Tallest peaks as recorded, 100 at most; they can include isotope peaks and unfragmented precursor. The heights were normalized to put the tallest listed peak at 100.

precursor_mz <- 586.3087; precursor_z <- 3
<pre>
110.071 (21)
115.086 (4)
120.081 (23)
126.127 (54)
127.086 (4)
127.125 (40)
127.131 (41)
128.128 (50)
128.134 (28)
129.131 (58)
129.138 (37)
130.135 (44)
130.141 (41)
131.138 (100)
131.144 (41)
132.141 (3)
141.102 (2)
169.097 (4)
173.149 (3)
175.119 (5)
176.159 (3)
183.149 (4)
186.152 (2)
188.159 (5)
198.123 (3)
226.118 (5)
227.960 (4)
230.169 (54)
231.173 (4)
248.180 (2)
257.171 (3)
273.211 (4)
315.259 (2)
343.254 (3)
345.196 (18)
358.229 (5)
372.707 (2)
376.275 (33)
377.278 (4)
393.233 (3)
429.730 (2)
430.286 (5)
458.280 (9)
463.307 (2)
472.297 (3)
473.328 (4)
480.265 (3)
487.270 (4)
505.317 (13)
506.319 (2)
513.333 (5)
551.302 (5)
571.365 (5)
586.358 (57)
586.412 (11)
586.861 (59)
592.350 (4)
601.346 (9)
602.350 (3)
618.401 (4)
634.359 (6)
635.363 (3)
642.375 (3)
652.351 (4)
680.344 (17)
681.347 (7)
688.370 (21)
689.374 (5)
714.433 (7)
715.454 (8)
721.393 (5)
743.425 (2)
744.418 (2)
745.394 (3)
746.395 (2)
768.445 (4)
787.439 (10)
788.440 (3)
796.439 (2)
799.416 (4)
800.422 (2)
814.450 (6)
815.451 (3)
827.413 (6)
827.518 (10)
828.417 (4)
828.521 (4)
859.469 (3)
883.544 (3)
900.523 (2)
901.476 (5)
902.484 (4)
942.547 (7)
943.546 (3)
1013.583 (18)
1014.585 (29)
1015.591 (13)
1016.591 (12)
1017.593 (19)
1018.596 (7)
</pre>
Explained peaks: 376.275 (y1 +K(+229.16)) | 505.317 (y2 +E) | 634.359 (y3 +E) | 859.469 (y5 +PQ) | 393.233 (b1 +(+229.16)-Y) | 480.265 (b2 +S) | 551.302 (b3 +A) | 680.344 (b4 +E) | 827.413 (b5 +F) | 745.394 (y4-NH3) | 372.707 (y4-H2O++) | 652.351 (a4) | 799.416 (a5) | 120.081 (F immonium) | 230.169 (intact tag) | 126.127 (reporter ion) | 127.125 (reporter ion) | 127.131 (reporter ion) | 128.128 (reporter ion) | 128.134 (reporter ion) | 129.131 (reporter ion) | 129.138 (reporter ion) | 130.135 (reporter ion) | 130.141 (reporter ion) | 131.138 (reporter ion) | 131.144 (reporter ion) | 132.141 (reporter ion isotope) | 231.173 (intact tag isotope) | 377.278 (y1 isotope) | 506.319 (y2 isotope) | 635.363 (y3 isotope) | 681.347 (b4 isotope) | 746.395 (y4-NH3 isotope) | 800.422 (a5 isotope) | 828.417 (b5 isotope)
First choice: (+229.16)-YSAEFAPQEEK(+229.16)
Match confidence: 0.99
Calculated monoisotopic mass: 1755.9085 Da | Explained intensity: 59% | Bond coverage: 9 of 10 | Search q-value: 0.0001 | Protein match: RE02040p (TwdlY, Q8IR10) | Protein positions: 126-136 | Species: Drosophila melanogaster | Neutral mass: 1755.904 Da

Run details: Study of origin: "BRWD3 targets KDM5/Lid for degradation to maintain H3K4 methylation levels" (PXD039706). Species: Drosophila melanogaster. Recorded for this sample: material: embryos; time: 18-24 h after egg laying; extract: anti-HA immunoprecipitation; mixed conditions: BRWD3-HA IP and Oregon-R control IP, 3 replicates each. The sample was digested using trypsin. MS/MS on Orbitrap Fusion, fragmentation by HCD.